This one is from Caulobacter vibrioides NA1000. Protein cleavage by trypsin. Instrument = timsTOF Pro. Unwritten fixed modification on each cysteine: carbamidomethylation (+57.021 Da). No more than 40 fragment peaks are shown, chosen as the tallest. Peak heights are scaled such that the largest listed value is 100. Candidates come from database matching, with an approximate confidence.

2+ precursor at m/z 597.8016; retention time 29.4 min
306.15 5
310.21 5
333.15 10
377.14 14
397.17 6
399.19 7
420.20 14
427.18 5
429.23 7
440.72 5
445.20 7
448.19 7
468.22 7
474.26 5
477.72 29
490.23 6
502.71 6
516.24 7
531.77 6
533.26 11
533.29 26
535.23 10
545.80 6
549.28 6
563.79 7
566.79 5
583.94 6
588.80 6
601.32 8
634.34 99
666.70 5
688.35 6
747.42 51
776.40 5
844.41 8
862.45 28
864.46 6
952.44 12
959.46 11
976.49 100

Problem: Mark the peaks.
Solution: 420.20 [y4], 533.29 [y5], 634.34 [y6], 747.42 [y7], 862.45 [y8], 976.49 [y9], 333.15 [b3], 448.19 [b4], 959.46 [y9-NH3], 844.41 [b8-H2O], 588.80 [precursor-H2O(2+)], 490.23 [FNDI internal]

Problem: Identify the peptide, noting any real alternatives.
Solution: AFNDITLSADK [99%]